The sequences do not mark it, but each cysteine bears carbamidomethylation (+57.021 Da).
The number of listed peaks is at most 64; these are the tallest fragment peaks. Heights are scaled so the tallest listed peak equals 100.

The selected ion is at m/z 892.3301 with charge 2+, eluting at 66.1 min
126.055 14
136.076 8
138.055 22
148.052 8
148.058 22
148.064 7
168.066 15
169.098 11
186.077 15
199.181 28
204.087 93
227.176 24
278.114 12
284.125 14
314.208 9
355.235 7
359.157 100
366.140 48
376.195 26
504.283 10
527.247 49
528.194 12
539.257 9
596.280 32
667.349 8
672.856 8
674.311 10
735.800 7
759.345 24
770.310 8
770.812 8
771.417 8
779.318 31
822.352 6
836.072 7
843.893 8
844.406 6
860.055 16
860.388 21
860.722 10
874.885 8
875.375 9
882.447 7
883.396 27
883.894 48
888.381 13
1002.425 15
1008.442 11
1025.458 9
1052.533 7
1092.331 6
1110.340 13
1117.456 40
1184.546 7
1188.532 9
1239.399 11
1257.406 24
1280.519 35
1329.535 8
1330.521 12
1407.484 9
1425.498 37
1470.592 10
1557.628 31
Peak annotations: 359.157 [y4]; 527.247 [y6]; 674.311 [y7]; 1110.340 [b9]; 1257.406 [b10]; 1425.498 [b12]; 1092.331 [b9-H2O]; 1239.399 [b10-H2O]; 1407.484 [b12-H2O]; 284.125 [int PAD]
Potential peptides:
1. FEEEDDDDDFPAPADG (prob. 60%)
Precursor neutral mass: 1782.646 Da

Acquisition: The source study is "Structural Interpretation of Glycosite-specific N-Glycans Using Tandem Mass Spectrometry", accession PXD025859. The study develops StrucGP, an algorithm for interpreting site-specific N-glycan structures on intact glycopeptides from tandem mass spectra. Intact glycopeptides from mouse brain, Drosophila cells and a mixture of four standard glycoproteins were analysed, using different combinations of desalting and enrichment columns and exoglycosidase digestions (sialidase, fucosidase, hexosaminidase, galactosidase) to validate the structure assignments. Experimental condition: organism: Mus musculus; material: brain; treatment: sialidase. Digested with trypsin. Spectra were recorded on Orbitrap Fusion Lumos using HCD fragmentation.